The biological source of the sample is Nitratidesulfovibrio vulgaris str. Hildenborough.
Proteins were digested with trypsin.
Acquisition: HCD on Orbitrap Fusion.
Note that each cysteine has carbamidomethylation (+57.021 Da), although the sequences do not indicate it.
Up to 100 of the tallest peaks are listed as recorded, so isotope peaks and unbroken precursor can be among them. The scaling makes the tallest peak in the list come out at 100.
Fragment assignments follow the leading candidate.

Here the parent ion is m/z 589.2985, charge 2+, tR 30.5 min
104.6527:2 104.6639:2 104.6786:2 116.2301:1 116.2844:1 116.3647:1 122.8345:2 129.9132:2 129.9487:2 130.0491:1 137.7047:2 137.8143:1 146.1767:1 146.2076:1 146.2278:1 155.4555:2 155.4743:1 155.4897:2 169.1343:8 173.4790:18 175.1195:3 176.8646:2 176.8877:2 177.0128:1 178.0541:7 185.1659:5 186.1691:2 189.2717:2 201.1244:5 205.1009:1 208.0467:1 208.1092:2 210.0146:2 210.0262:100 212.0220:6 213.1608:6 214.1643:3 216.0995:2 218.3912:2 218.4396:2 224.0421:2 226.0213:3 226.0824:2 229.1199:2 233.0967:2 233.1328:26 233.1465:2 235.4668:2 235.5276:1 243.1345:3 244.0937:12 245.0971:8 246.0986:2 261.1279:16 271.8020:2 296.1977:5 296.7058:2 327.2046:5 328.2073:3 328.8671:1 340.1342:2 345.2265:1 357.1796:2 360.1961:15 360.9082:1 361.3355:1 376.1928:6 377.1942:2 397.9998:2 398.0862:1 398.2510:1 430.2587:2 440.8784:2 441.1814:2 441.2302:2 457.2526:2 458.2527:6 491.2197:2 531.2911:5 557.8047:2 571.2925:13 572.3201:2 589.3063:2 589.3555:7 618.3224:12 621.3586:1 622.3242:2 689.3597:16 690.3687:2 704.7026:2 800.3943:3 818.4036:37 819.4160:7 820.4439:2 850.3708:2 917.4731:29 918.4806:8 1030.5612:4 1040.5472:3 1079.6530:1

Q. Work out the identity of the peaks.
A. 175.1195 (y1) | 345.2265 (y3) | 531.2911 (y5) | 618.3224 (y6) | 689.3597 (y7) | 818.4036 (y8) | 917.4731 (y9) | 1030.5612 (y10) | 261.1279 (b2) | 360.1961 (b3) | 800.3943 (y8-H2O) | 296.1977 (b3-CH4SO) | 233.1328 (a2) | 216.0995 (int ASG) | 357.1796 (int GEVA) | 690.3687 (y7 M+1) | 918.4806 (y9 M+1)

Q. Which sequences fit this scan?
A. M[+15.9949]LVEASGEVAR (confidence 99%)